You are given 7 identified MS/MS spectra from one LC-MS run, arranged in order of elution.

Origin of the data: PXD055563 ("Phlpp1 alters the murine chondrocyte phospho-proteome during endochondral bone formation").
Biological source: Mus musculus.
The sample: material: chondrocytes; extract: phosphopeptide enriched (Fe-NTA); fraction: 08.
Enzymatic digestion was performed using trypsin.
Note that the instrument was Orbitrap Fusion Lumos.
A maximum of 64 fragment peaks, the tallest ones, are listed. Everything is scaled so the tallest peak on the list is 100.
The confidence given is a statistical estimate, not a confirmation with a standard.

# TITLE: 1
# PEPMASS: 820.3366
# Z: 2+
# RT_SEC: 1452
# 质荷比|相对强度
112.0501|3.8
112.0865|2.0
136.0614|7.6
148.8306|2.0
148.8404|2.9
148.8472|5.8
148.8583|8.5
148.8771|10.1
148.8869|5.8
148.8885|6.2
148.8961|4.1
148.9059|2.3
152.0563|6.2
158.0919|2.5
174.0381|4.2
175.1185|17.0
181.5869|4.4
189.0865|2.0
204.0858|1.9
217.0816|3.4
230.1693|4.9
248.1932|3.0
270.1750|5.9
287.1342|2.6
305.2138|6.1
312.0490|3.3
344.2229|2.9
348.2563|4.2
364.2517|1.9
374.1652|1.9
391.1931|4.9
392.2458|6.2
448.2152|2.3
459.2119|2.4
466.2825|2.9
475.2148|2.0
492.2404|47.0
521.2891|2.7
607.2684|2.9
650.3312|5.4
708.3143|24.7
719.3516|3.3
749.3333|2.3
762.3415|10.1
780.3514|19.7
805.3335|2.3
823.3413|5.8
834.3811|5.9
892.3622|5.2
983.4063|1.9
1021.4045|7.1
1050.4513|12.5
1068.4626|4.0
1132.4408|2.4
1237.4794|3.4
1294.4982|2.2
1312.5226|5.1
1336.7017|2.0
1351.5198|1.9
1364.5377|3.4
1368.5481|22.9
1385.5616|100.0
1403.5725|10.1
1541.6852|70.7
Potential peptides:
  [TMTpro]-SEES[Phospho]DTDTSER (99%)
Calculated mass: 1638.6583 Da | Precursor error: +0.2 ppm | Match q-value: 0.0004 | Source protein: Oxysterol-binding protein-related protein 8 (Osbpl8, B9EJ86) | Protein positions: 350-360 | Order not fixed by the main ion series: S9-E10
Explained peaks:
mz,ion
112.0865,imm. R-NH3
158.0919,y1-NH3
175.1185,y1
287.1342,y2-NH3
305.2138,tag ion
364.2517,a1
374.1652,y3-NH3
391.1931,y3
392.2458,b1
475.2148,y4-NH3
492.2404,y4
521.2891,b2
607.2684,y5
650.3312,b3
708.3143,y6
719.3516,b4-H3PO4
805.3335,y7-H2O
823.3413,y7
834.3811,b5-H3PO4
892.3622,y8-H3PO4
1021.4045,y9-H3PO4
1050.4513,b7-H3PO4

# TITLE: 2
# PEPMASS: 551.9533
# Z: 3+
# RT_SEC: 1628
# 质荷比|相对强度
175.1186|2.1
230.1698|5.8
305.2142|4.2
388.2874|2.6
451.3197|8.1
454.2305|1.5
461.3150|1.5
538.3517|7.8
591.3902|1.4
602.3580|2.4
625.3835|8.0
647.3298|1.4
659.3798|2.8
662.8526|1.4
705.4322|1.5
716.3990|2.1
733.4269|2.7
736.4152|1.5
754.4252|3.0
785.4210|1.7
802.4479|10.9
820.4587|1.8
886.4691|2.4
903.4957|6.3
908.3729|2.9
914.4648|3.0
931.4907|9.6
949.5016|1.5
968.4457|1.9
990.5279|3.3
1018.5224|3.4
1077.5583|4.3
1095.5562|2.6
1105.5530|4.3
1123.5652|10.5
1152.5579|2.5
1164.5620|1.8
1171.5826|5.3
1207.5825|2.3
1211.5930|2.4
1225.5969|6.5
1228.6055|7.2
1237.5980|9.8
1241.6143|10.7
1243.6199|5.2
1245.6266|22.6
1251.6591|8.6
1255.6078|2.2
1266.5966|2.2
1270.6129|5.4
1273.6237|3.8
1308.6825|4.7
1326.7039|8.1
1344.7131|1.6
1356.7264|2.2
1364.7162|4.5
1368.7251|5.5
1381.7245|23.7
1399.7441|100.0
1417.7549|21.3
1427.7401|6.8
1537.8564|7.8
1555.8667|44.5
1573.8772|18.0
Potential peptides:
  [TMTpro]-RGTGGS[Phospho]ESSK[TMTpro] (90%)
  [TMTpro]-RGTGGSES[Phospho]SK[TMTpro] (10%)
The peaks do not settle the modification site.
Calculated mass: 1652.8380 Da | Precursor error: +0.0 ppm | Order not fixed by the main ion series: G2-G5
Explained peaks (best match):
mz,ion
305.2142,tag ion
451.3197,y1
461.3150,b1
538.3517,y2
591.3902,a3
602.3580,b3-NH3
625.3835,y3
659.3798,b4-NH3
705.4322,a5
716.3990,b5-NH3
733.4269,b5
736.4152,y4-H2O
754.4252,y4
802.4479,b6-H3PO4
931.4907,b7-H3PO4
1018.5224,b8-H3PO4
1095.5562,y9-H3PO4
1105.5530,b9-H3PO4

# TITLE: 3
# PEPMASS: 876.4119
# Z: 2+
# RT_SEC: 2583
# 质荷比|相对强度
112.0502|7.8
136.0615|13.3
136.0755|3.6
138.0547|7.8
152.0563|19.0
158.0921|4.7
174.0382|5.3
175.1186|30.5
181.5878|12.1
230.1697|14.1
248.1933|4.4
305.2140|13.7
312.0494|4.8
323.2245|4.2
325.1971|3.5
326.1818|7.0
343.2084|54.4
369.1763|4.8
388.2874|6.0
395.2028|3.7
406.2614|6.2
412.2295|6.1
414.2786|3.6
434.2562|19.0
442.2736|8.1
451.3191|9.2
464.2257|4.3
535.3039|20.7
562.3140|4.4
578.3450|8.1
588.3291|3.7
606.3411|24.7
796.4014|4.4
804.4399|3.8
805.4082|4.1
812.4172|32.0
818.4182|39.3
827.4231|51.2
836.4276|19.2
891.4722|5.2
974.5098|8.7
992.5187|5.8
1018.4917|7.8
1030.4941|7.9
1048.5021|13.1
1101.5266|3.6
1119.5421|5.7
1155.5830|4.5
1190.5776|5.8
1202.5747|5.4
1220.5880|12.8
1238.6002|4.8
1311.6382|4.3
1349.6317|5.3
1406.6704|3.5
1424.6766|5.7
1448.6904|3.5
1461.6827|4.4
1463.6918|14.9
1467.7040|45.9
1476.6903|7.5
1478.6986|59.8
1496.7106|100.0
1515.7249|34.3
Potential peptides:
  [TMTpro]-ETAPTSTYSS[Phospho]PAR (98%)
Calculated mass: 1750.8100 Da | Precursor error: -0.4 ppm | Source protein: Heat shock 70 kDa protein 12A (Hspa12a, Q8K0U4) | Protein positions: 15-27 | Order not fixed by the main ion series: P4-T5, S9-S10, P11-A12
Explained peaks:
mz,ion
136.0755,imm. Y
158.0921,y1-NH3
175.1186,y1
305.2140,tag ion
325.1971,y3-H2O
326.1818,y3-NH3
343.2084,y3
406.2614,a1
412.2295,y4-H3PO4
434.2562,b1
535.3039,b2
578.3450,a3
588.3291,b3-H2O
606.3411,b3
804.4399,b5
827.4231,precursor-H3PO4++
891.4722,b6
974.5098,b7-H2O
992.5187,b7
1048.5021,y10-H3PO4
1119.5421,y11-H3PO4
1155.5830,b8
1220.5880,y12-H3PO4
1311.6382,b10-H3PO4

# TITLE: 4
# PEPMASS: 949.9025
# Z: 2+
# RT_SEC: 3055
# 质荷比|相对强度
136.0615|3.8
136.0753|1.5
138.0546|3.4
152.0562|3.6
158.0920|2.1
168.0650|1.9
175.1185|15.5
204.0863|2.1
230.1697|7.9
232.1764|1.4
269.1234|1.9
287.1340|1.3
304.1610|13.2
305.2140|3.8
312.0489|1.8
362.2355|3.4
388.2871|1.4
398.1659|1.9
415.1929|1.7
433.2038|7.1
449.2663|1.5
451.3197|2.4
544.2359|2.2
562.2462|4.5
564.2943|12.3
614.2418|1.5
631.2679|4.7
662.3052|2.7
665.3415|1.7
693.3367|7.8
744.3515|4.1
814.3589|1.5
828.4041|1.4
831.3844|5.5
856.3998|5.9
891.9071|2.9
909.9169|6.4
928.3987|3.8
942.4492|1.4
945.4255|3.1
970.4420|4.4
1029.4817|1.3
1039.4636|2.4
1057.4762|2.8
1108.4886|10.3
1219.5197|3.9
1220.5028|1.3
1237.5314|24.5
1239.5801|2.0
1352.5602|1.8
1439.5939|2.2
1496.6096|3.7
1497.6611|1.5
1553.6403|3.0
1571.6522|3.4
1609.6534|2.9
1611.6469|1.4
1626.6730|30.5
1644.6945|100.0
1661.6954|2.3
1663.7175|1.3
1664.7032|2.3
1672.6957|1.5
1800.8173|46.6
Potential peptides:
  [TMTpro]-GSDEYNSLS[Phospho]EEER (99%)
Calculated mass: 1897.7903 Da | Precursor error: +0.1 ppm | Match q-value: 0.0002 | Source protein: Probable RNA polymerase II nuclear localization protein SLC7A6OS (Slc7a6os, Q7TPE5) | Protein positions: 265-277 | Order not fixed by the main ion series: L8-S9
Explained peaks:
mz,ion
136.0753,imm. Y
158.0920,y1-NH3
175.1185,y1
287.1340,y2-NH3
304.1610,y2
305.2140,tag ion
362.2355,b1
415.1929,y3-H2O
433.2038,y3
449.2663,b2
544.2359,y4-H2O
562.2462,y4
564.2943,b3
631.2679,y5-H3PO4
665.3415,a4
693.3367,b4
744.3515,y6-H3PO4
828.4041,a5
831.3844,y7-H3PO4
856.3998,b5
942.4492,a6
945.4255,y8-H3PO4
970.4420,b6
1029.4817,a7
1039.4636,b7-H2O
1057.4762,b7
1108.4886,y9-H3PO4
1237.5314,y10-H3PO4
1239.5801,b9-H3PO4
1352.5602,y11-H3PO4
1439.5939,y12-H3PO4
1497.6611,b11-H3PO4

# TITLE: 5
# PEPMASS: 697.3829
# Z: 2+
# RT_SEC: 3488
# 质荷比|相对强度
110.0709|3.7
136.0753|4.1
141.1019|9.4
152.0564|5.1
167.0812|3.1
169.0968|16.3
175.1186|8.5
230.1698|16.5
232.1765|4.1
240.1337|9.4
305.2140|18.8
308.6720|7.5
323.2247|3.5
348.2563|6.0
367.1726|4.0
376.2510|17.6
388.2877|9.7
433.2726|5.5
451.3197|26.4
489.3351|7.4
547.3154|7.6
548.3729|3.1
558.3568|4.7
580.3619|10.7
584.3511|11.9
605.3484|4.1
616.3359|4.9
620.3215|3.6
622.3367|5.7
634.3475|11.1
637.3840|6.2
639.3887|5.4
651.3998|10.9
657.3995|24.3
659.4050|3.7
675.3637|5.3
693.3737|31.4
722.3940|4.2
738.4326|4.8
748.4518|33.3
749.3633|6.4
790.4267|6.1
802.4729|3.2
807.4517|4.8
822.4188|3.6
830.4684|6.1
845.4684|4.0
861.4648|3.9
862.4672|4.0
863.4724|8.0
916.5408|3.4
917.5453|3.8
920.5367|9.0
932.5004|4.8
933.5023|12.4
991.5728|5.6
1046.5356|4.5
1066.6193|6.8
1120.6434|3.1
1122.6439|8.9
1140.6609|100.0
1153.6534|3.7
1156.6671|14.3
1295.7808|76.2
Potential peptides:
  [TMTpro]-ALS[Phospho]TGEK[TMTpro] (99%)
Calculated mass: 1392.7511 Da | Precursor error: +0.1 ppm | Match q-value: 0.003 | Source protein: Peptidyl-prolyl cis-trans isomerase A (Ppia, P17742) | Protein positions: 38-44 | Order not fixed by the main ion series: none
Explained peaks:
mz,ion
305.2140,tag ion
348.2563,a1
376.2510,b1
451.3197,y1
489.3351,b2
558.3568,b3-H3PO4
580.3619,y2
637.3840,y3
659.4050,b4-H3PO4
738.4326,y4
807.4517,y5-H3PO4
845.4684,b6-H3PO4
920.5367,y6-H3PO4
Apparently also in the isolation window: [TMTpro]-SETAPAAPAAPAPAEK[TMTpro] (3+), giving b3 622.3367, y3 651.3998, b4 693.3737, y4 748.4518, b5 790.4267, b6 861.4648, y6 916.5408, b7 932.5004

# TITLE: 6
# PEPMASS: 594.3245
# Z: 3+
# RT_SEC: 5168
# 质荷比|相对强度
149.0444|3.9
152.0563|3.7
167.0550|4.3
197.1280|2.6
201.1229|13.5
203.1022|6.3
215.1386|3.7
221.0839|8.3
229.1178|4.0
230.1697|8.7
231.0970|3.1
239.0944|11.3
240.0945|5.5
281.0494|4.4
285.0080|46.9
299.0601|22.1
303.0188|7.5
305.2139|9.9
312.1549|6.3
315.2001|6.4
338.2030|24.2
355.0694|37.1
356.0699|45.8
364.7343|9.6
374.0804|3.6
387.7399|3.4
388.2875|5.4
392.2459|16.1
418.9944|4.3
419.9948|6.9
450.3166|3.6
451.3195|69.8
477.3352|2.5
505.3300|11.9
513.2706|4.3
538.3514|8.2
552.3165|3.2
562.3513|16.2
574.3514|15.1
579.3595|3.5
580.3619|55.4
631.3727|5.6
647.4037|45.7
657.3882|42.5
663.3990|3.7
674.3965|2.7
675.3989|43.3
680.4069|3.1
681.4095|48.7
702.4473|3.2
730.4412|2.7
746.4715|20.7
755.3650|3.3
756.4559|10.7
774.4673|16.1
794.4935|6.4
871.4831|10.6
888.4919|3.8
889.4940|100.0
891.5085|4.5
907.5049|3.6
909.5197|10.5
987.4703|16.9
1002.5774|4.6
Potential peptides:
  [TMTpro]-SIS[Phospho]TVDLTEK[TMTpro] (90%)
  [TMTpro]-SIST[Phospho]VDLTEK[TMTpro] (5%)
The peaks do not settle the modification site.
Calculated mass: 1779.9516 Da | Precursor error: +0.0 ppm | Source protein: BAR/IMD domain-containing adapter protein 2-like 1 (Baiap2l1, Q9DBJ3) | Protein positions: 419-428 | Order not fixed by the main ion series: S3-V5
Explained peaks (best match):
mz,ion
197.1280,int LT-H2O
201.1229,int TV
203.1022,int TE-CO
215.1386,int LT
229.1178,int DL
231.0970,int TE
305.2139,tag ion
392.2459,b1
451.3195,y1
477.3352,a2
505.3300,b2
562.3513,y2-H2O
574.3514,b3-H3PO4
580.3619,y2
663.3990,y3-H2O
675.3989,b4-H3PO4
681.4095,y3
755.3650,b4-H2O
774.4673,b5-H3PO4
794.4935,y4
889.4940,b6-H3PO4
891.5085,y5-H2O
909.5197,y5
987.4703,b6
1002.5774,b7-H3PO4

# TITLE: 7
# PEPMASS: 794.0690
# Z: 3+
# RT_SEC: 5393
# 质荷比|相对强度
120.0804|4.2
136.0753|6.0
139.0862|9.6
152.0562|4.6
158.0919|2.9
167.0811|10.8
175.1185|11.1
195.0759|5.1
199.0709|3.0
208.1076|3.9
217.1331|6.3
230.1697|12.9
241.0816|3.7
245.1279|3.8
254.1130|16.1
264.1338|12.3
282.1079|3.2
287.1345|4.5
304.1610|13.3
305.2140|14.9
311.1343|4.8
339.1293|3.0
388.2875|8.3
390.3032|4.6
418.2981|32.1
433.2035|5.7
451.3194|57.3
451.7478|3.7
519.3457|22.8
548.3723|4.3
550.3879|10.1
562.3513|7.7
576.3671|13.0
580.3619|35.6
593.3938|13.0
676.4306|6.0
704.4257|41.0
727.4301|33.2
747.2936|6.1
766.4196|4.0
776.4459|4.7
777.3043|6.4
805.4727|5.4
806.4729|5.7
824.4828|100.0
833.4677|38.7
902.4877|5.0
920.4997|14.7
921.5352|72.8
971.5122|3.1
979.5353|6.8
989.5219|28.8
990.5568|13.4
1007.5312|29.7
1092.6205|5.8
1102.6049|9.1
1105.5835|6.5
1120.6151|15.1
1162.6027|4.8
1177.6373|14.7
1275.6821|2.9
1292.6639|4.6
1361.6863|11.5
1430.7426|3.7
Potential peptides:
  [TMTpro]-LTGQESSLGDS[Phospho]PPFEK[TMTpro] (99%)
Calculated mass: 2379.1856 Da | Precursor error: -0.2 ppm | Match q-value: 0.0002 | Source protein: Poly(ADP-ribose) glycohydrolase (Parg, O88622) | Protein positions: 276-291 | Order not fixed by the main ion series: none
Explained peaks:
mz,ion
120.0804,imm. F
217.1331,int PF-CO
245.1279,int PF
287.1345,int TGQ
305.2140,tag ion
390.3032,a1
418.2981,b1
451.3194,y1
519.3457,b2
548.3723,a3
562.3513,y2-H2O
576.3671,b3
580.3619,y2
676.4306,a4
704.4257,b4
727.4301,y3
805.4727,a5
806.4729,y4-H2O
824.4828,y4
833.4677,b5
902.4877,b6-H2O
920.4997,b6
921.5352,y5
979.5353,a7
989.5219,b7-H2O
990.5568,y6-H3PO4
1007.5312,b7
1092.6205,a8
1102.6049,b8-H2O
1105.5835,y7-H3PO4
1120.6151,b8
1162.6027,y8-H3PO4
1177.6373,b9
1275.6821,y9-H3PO4
1292.6639,b10
1361.6863,b11-H3PO4